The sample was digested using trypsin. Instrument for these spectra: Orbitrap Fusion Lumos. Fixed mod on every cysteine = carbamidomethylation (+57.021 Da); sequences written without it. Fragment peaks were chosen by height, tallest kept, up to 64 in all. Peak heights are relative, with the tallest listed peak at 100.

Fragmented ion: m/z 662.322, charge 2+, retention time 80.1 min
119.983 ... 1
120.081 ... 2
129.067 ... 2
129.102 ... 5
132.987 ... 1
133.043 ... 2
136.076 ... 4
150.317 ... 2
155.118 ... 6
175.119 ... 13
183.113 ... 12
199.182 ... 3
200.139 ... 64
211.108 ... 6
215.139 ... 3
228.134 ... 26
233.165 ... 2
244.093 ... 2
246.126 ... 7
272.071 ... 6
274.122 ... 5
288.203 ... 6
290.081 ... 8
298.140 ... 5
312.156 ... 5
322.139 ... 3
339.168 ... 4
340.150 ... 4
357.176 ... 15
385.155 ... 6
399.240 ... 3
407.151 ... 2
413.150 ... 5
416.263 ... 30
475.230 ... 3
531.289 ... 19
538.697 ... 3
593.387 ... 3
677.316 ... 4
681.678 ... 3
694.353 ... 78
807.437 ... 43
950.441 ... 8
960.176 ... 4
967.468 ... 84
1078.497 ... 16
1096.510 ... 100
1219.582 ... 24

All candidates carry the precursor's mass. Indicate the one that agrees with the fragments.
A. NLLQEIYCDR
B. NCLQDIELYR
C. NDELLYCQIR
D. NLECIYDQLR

D, that is, NLECIYDQLR. Counting the matched b and y ions gives 3 for A, 1 for B, 3 for C and 10 for D.

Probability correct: 0.99
Peak labels:
1096.510,y8
967.468,y7
694.353,y5
200.139,a2
807.437,y6
416.263,y3
228.134,b2
531.289,y4
1078.497,y8-H2O
357.176,b3
175.119,y1
290.081,int(EC)
950.441,y7-NH3
246.126,int(CI-CO)
288.203,y2
272.071,int(EC-H2O)
211.108,b2-NH3
274.122,int(CI)
340.150,b3-NH3
136.076,Imm-Y
339.168,b3-H2O
475.230,y7-H2O^2
244.093,int(DQ)
133.043,Imm-C(cam)